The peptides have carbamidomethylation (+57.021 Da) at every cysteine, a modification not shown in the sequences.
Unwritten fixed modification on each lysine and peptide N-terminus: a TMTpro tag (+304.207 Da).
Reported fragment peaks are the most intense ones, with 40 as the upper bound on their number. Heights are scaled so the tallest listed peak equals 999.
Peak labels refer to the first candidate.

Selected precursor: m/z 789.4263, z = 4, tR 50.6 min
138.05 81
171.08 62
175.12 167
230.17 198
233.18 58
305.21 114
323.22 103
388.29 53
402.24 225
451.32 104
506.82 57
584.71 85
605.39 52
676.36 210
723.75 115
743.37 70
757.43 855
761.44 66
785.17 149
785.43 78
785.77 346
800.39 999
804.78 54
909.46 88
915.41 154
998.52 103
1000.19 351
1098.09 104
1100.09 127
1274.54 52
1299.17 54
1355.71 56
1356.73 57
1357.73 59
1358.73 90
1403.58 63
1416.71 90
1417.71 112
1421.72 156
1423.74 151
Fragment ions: 175.12 -> y1 | 305.21 -> tag ion | 402.24 -> y3 | 506.82 -> b3^2+ | 584.71 -> b7^3+ | 723.75 -> b10^3+ | 743.37 -> y6 | 785.17 -> prec-NH3^4+ | 785.77 -> b12^3+ | 800.39 -> y7 | 804.78 -> b13^3+ | 915.41 -> y8 | 1274.54 -> y11 | 1403.58 -> y12
Match: KFQGIKHECQAN(+0.98)GPEDLNR
Est. probability: 0.99
Modifications: deamidation on N12 | Molecular formula: C118[13C]21H223N33[15N]6O41S | Protein: Destrin (DSTN, P60981) | Position in protein: 127-145 | Species: Homo sapiens | Precursor neutral mass: 3153.676 Da

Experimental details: Organism(s): Homo sapiens. Protease: trypsin. Acquisition: HCD on Orbitrap Exploris 480.